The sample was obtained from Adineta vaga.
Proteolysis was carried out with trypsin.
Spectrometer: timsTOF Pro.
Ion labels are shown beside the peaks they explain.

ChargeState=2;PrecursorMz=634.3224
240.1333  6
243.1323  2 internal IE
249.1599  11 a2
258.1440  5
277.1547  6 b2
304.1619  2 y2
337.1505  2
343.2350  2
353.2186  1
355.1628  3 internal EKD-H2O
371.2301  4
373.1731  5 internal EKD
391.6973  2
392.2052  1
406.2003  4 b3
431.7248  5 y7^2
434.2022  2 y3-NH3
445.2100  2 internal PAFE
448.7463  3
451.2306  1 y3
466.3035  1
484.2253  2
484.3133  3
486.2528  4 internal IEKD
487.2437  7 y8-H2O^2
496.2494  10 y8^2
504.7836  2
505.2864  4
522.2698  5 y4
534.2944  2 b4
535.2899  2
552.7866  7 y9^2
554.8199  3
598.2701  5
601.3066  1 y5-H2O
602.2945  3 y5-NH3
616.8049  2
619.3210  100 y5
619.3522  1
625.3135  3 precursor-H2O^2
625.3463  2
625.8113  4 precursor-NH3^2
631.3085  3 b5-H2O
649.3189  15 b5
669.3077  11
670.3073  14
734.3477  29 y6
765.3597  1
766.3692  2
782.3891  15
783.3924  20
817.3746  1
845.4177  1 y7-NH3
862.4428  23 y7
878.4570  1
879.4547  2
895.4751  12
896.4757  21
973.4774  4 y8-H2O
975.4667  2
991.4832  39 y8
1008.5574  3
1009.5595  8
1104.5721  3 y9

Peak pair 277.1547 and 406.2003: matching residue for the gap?
A residue mass of 129.0426, that of glutamate (E), matches the observed gap of 129.0456.

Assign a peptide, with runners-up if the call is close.
1) YIEKDPAFER, 0.99
Further peaks fit a co-eluting peptide: GTVIIIANHGDR, 2+, precursor 633.36. Ions: 258.1440 = b3 | 371.2301 = b4 | 484.2253 = y4 | 484.3133 = b5 | 598.2701 = y5 | 669.3077 = y6 | 782.3891 = y7 | 895.4751 = y8 | 1008.5574 = y9